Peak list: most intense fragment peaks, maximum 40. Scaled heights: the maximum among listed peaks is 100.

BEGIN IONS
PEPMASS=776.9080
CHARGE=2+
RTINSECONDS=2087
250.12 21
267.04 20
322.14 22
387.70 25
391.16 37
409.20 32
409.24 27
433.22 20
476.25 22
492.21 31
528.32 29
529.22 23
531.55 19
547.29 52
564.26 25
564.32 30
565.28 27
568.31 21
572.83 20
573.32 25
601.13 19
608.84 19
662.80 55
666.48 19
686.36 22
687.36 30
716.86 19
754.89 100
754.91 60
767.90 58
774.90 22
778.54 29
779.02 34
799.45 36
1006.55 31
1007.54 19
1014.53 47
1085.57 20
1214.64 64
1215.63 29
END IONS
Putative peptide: [+57.0215]-TYSLGSALRPSTSR, probability 35%
Ion assignments: 1214.64 [y12-NH3]; 767.90 [precursor-H2O^2]; 547.29 [y5]; 1014.53 [y10-NH3]; 391.16 [b3-H2O]; 799.45 [y7-NH3]; 1006.55 [b9]; 564.32 [y11-NH3^2]; 686.36 [y6-NH3]; 322.14 [b2]; 1085.57 [b10-H2O]; 572.83 [y11^2]

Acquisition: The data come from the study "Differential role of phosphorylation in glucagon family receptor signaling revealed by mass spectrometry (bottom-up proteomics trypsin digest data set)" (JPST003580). Taxonomy: Homo sapiens. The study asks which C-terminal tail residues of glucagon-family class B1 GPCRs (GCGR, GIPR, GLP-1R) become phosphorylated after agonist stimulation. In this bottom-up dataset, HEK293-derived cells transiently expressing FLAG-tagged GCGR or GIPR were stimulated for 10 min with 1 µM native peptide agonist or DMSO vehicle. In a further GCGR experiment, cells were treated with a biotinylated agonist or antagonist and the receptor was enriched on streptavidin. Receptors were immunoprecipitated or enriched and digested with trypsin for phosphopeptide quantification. Experimental condition: strain: FreeStyle 293-F; material: cells; treatment: glucagon (1-29); dose: 1 µM; time: 10 min. Digestion enzyme: trypsin.